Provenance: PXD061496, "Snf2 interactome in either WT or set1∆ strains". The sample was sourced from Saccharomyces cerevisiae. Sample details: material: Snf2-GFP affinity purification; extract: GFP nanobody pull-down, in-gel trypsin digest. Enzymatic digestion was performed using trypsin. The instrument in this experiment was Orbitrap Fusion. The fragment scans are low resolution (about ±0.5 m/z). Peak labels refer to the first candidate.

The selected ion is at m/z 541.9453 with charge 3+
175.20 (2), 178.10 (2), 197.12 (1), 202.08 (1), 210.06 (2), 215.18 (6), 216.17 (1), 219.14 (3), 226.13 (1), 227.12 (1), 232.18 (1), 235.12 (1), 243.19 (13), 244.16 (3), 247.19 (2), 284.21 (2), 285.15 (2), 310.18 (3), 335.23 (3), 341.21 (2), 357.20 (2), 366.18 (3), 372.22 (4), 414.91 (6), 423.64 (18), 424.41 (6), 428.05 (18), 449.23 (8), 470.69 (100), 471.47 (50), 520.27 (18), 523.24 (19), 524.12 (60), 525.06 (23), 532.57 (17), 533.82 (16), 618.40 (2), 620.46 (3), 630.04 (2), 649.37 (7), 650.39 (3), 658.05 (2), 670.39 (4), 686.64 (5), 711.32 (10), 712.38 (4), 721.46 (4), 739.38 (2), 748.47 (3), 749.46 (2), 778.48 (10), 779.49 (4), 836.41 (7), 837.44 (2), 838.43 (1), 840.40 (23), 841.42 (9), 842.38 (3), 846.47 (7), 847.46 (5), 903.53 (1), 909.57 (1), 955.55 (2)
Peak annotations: none made
Putative peptide: none found
Measured neutral mass: 1622.814 Da